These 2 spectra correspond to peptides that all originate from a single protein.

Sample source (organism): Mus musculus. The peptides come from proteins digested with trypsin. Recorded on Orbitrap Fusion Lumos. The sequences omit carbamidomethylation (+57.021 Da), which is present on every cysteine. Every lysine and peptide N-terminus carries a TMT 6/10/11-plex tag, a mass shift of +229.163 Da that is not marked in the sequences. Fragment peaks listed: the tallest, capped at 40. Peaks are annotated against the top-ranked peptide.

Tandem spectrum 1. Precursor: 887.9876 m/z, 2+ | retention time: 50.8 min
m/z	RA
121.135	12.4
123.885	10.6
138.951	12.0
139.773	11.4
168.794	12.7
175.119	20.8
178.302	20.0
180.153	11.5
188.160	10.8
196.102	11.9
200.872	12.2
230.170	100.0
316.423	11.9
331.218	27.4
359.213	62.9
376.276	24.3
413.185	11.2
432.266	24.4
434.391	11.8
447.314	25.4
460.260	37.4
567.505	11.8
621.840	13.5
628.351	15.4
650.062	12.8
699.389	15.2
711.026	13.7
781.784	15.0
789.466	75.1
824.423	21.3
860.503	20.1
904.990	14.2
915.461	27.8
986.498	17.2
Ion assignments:
mz,ion
230.170,intact tag
331.218,a1
359.213,b1
376.276,y1
432.266,a2
447.314,y2
460.260,b2
628.351,b4
699.389,b5
789.466,y6
860.503,y7
915.461,b7
986.498,b8
Candidate: ETPAASEAPSSAAK (99%)

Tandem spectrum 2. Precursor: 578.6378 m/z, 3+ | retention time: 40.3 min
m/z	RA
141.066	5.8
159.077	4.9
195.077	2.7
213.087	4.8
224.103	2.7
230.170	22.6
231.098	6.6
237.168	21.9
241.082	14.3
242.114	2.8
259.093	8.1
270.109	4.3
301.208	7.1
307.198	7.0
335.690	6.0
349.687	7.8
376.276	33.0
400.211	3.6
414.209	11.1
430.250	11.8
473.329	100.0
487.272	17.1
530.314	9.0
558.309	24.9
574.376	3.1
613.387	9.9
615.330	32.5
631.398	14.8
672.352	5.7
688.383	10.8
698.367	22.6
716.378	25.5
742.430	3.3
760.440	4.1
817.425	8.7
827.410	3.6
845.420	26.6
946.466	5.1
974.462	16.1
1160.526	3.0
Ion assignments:
mz,ion
141.066,internal GT-18
159.077,internal GT
213.087,internal TE-18
230.170,intact tag
231.098,internal TE
237.168,y2^2
241.082,internal EE-18
259.093,internal EE
301.208,b1
307.198,y4-18^2
376.276,y1
430.250,b2
473.329,y2
487.272,b3
530.314,a4
558.309,b4
574.376,y3
613.387,y4-18
615.330,b5
631.398,y4
688.383,a6
698.367,b6-18
716.378,b6
742.430,y5-18
760.440,y5
817.425,a7
827.410,b7-18
845.420,b7
946.466,a8
974.462,b8
1160.526,b10
Candidate: AEGAGTEEEGTPK (99%)

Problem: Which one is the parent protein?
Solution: Brain acid soluble protein 1 (Basp1, Q91XV3).

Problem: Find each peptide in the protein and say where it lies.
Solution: AEGAGTEEEGTPK (26-38), ETPAASEAPSSAAK (182-195).

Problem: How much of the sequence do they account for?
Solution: 27/226 residues (12%).